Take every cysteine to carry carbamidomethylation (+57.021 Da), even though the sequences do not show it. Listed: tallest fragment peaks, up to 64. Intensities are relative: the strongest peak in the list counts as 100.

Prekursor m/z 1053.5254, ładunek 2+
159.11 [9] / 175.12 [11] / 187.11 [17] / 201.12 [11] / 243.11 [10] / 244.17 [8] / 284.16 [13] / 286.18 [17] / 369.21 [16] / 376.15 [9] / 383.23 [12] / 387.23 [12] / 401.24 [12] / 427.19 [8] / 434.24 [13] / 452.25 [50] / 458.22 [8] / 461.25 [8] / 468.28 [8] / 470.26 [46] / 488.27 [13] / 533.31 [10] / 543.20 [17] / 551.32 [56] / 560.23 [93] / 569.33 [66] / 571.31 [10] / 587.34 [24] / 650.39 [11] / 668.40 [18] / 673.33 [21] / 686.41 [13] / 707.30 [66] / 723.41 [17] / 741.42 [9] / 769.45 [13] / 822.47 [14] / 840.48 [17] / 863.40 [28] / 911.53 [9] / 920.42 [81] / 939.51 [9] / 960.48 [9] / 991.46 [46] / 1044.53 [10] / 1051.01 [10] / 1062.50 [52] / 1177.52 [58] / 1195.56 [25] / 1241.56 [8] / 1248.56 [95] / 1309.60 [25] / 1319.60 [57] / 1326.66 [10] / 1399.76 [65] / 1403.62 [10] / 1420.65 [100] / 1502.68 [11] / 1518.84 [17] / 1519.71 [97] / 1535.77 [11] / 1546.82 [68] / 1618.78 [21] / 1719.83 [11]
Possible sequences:
1. SVVTTVVTAADAAGRFPSQND 99%
Modified residues: none; Theoretical neutral mass: 2105.0389 Da; Cleavages seen: 16 of 20
What each peak is: {"376.15": "y3", "560.23": "y5", "707.30": "y6", "863.40": "y7", "920.42": "y8", "991.46": "y9", "1062.50": "y10", "1177.52": "y11", "1248.56": "y12", "1319.60": "y13", "1420.65": "y14", "1519.71": "y15", "1618.78": "y16", "1719.83": "y17", "960.48": "y19²⁺", "187.11": "b2", "286.18": "b3", "387.23": "b4", "488.27": "b5", "587.34": "b6", "686.41": "b7", "1399.76": "b15", "1546.82": "b16", "543.20": "y5-NH3", "1403.62": "y14-NH3", "1502.68": "y15-NH3", "369.21": "b4-H2O", "470.26": "b5-H2O", "569.33": "b6-H2O", "668.40": "b7-H2O", "769.45": "b8-H2O", "840.48": "b9-H2O", "159.11": "a2", "1044.53": "prec-H2O²⁺", "201.12": "internal-VT", "243.11": "internal-QN", "401.24": "internal-VVTT"}

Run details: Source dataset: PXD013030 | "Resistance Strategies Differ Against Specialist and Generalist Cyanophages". Digestion: trypsin. Mass spectrometer Q Exactive, fragmentation HCD.